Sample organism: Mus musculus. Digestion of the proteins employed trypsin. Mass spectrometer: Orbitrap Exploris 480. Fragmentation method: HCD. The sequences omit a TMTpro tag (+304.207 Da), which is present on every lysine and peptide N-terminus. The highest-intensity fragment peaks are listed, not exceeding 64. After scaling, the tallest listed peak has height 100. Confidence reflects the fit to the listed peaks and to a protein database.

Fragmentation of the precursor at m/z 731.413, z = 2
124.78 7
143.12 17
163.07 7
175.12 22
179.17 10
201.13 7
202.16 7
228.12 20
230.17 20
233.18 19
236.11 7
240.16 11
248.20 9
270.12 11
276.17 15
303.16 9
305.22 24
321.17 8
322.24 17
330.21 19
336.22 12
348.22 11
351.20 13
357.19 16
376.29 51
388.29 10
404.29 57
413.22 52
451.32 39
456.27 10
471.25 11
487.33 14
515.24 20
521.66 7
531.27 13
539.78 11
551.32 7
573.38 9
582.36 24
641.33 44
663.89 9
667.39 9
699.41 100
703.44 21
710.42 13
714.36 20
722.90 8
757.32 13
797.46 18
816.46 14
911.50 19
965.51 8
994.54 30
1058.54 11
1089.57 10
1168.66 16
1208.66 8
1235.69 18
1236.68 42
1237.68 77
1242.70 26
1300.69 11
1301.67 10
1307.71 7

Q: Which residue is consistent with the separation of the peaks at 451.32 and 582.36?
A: The gap comes to 131.04. The residue that fits is methionine (M), residue mass 131.04.

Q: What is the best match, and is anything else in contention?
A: VM[Oxidation]NSQMK (very strong)

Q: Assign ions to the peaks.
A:
parent-CH4SO++: 699.41
b1+: 404.29
a1+: 376.29
y1+: 451.32
y6-CH4SO+: 994.54
y2+: 582.36
whole tag: 305.22
y5+: 911.50
y4+: 797.46
b5-CH4SO+: 816.46
b2-CH4SO+: 487.33
y3+: 710.42
y6+: 1058.54
parent-NH3++: 722.90
b2+: 551.32

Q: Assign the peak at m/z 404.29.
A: m/z 404.29 is b1+: the first residue (V), charge 1+.

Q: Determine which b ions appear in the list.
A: b1 and b2.

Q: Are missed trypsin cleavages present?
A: None were missed.